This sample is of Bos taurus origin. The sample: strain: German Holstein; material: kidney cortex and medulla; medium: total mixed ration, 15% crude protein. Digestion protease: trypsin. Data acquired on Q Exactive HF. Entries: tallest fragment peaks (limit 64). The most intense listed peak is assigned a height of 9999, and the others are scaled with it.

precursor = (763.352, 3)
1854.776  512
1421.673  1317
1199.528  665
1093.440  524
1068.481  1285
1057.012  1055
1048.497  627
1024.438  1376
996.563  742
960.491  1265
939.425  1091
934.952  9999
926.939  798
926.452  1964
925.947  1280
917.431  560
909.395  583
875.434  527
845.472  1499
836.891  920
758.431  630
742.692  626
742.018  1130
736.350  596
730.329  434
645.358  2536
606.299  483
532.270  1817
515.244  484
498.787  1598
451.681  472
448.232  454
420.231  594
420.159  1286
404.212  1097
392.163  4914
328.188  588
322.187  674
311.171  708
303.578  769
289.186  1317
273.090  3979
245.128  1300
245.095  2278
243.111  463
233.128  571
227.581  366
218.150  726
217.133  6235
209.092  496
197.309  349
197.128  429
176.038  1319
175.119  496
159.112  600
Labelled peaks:
218.150,y2 +AK
289.186,y3 +A
404.212,y4 +D
532.270,y5 +Q
645.358,y6 +L
845.472,y8 +SL
960.491,y9 +D
1421.673,y14
836.891,y16^2 +NH
934.952,y18^2 +PV
1057.012,y20^2 +PF
176.038,b1 +(fo)-M(ox)
273.090,b2 +P
420.159,b3 +F
730.329,b6 +PVN
515.244,y5-17
925.947,y18-18^2
1048.497,y20-17^2
209.092,b2-64
245.095,a2
392.163,a3
742.018,precursor-64^3
197.128,int(PV)
217.133,int(PF-28)
245.128,int(PF)
311.171,int(PVN)
448.232,int(PVNH)
606.299,int(PVNHGT)
926.452,y18-18^2 13C
Top candidate: (fo)-M(ox)PFPVNHGTSSEDSLLQDAAK
Chance of being right: 90%
Mods: formylation on the N-terminus and oxidation on M1; Matched intensity: 75%; Backbone bonds with an ion: 13 of 20; Source protein: Ubiquitin carboxyl-terminal hydrolase isozyme L1 (UCHL1, P23356); Protein positions: 208-228; Order taken from the database: P4-V5, G8-E12, S14-L15, A20-K21